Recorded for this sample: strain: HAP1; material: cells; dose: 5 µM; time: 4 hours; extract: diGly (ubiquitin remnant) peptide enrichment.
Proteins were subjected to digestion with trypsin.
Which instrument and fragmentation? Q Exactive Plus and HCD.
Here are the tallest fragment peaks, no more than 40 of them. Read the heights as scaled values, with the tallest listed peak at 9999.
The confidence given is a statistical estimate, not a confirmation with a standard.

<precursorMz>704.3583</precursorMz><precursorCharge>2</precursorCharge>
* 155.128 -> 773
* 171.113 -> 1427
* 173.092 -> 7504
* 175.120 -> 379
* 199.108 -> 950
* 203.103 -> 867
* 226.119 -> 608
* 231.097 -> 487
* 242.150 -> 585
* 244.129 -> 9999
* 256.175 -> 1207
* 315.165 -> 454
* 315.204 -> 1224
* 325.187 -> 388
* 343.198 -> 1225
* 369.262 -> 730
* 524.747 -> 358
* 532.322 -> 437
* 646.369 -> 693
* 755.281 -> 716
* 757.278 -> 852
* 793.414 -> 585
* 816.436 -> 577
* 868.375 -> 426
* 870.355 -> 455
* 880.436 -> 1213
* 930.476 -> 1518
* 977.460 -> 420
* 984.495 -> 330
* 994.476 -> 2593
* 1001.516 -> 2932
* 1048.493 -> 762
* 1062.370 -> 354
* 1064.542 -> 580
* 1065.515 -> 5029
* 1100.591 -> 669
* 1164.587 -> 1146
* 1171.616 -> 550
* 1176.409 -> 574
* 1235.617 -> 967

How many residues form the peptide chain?
The peptide has 13 residues.

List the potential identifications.
TAAVANSM(ox)NYLTK(+8) [near certain]

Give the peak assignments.
244.129 = b(3), 173.092 = b(2), 1065.515 = y(9), 1001.516 = y(9)-CH4SO, 994.476 = y(8), 930.476 = y(8)-CH4SO, 171.113 = int(AV), 343.198 = b(4), 315.204 = a(4), 880.436 = y(7), 256.175 = y(2), 1164.587 = y(10), 1235.617 = y(11), 155.128 = y(1), 1048.493 = y(9)-NH3, 369.262 = y(3), 646.369 = y(5), 1100.591 = y(10)-CH4SO, 226.119 = b(3)-H2O, 242.150 = int(AAV), 816.436 = y(7)-CH4SO, 1171.616 = y(11)-CH4SO, 532.322 = y(4), 977.460 = y(8)-NH3, 325.187 = b(4)-H2O, 524.747 = y(9)-NH3++

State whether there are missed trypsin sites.
None.

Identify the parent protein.
UDP-glucose:glycoprotein glucosyltransferase 1 (UGGT1, Q9NYU2), residues 732 to 744.